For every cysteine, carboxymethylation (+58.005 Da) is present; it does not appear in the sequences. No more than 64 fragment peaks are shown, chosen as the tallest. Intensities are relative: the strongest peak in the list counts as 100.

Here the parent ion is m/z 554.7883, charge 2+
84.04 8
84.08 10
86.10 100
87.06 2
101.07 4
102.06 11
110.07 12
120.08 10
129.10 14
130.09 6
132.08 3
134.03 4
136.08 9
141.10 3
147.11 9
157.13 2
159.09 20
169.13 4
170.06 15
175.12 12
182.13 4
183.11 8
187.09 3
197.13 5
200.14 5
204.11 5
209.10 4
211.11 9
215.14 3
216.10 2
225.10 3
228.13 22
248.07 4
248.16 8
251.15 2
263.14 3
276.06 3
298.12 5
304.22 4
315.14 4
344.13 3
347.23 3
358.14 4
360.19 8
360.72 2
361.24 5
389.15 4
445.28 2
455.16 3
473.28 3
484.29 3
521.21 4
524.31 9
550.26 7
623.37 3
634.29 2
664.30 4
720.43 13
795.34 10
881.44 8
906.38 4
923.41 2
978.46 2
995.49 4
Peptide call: INCPVYITK (99%)
Mods: only the fixed ones
Molecular formula: C50H81N11O15S
Precursor error: -1.2 ppm
Share of listed intensity explained: 60%
Cleavages seen: 8 of 8
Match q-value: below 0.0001
Identified fragments:
84.08,imm(K-NH3)
86.10,imm(L/I)
87.06,imm(N)
129.10,y1-H2O
130.09,y1-NH3
136.08,imm(Y)
147.11,y1
169.13,internal-PV-CO
197.13,internal-PV
200.14,a2
211.11,b2-NH3
215.14,internal-IT
228.13,b2
248.07,internal-NC-CO
248.16,y2
263.14,internal-VY
276.06,internal-NC
358.14,internal-CPV
360.19,internal-PVY
360.72,y6^2
361.24,y3
389.15,b3
473.28,internal-PVYI
521.21,internal-CPVY
524.31,y4
623.37,y5
720.43,y6
881.44,y7
978.46,y8-NH3
995.49,y8

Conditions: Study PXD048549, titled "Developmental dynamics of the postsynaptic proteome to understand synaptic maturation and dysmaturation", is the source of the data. The study covers Callithrix jacchus and Mus musculus. Conditions of this sample: health: normal; time: adult; extract: postsynaptic density fraction. The peptides come from proteins digested with trypsin. Spectra were recorded on Q Exactive HF-X using HCD fragmentation.